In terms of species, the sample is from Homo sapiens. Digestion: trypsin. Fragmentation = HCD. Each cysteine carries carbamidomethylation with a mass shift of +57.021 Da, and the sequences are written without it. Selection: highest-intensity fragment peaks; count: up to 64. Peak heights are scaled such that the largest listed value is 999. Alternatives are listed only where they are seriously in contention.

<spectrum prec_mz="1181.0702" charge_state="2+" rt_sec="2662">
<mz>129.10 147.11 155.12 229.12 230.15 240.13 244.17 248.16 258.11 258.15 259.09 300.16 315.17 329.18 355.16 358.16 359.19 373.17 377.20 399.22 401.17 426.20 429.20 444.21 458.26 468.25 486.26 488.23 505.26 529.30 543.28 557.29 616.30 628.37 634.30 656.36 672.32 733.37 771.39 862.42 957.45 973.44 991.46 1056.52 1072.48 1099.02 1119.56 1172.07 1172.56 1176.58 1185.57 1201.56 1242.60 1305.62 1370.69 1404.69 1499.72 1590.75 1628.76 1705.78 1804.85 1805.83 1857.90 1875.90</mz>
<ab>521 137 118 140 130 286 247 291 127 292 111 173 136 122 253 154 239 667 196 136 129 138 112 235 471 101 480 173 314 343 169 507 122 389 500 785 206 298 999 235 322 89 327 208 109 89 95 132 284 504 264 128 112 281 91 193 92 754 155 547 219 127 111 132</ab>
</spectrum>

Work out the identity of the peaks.
147.11 (y1 +K); 248.16 (y2 +T); 377.20 (y3 +E); 505.26 (y4 +Q); 634.30 (y5 +E); 733.37 (y6 +V); 862.42 (y7 +E); 991.46 (y8 +E); 1119.56 (y9 +K); 1176.58 (y10 +G); 1305.62 (y11 +E); 1404.69 (y12 +V); 1590.75 (y14 +GE); 1705.78 (y15 +N(deam)); 1804.85 (y16 +V); 1875.90 (y17 +A); 258.15 (b2 +KE); 373.17 (b3 +D); 486.26 (b4 +I); 557.29 (b5 +A); 656.36 (b6 +V); 771.39 (b7 +N(deam)); 957.45 (b9 +GE); 1056.52 (b10 +V); 1185.57 (b11 +E); 1242.60 (b12 +G); 1370.69 (b13 +K); 1499.72 (b14 +E); 1628.76 (b15 +E); 129.10 (y1-H2O); 359.19 (y3-H2O); 488.23 (y4-NH3); 616.30 (y5-H2O); 973.44 (y8-H2O); 240.13 (b2-H2O); 355.16 (b3-H2O); 468.25 (b4-H2O); 1099.02 (b20-H2O²⁺); 230.15 (a2); 458.26 (a4); 529.30 (a5); 628.37 (a6); 1172.07 (parent-H2O²⁺); 1172.56 (parent-NH3²⁺); 229.12 (internal-DI); 258.11 (internal-EQ); 259.09 (internal-EE); 300.16 (internal-DIA); 315.17 (internal-EGK); 358.16 (internal-EDI); 399.22 (internal-DIAV); 401.17 (internal-VN(deam)GE); 429.20 (internal-EDIA); 444.21 (internal-EGKE)

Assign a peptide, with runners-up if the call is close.
KEDIAVN(deam)GEVEGKEEVEQETK (0.99)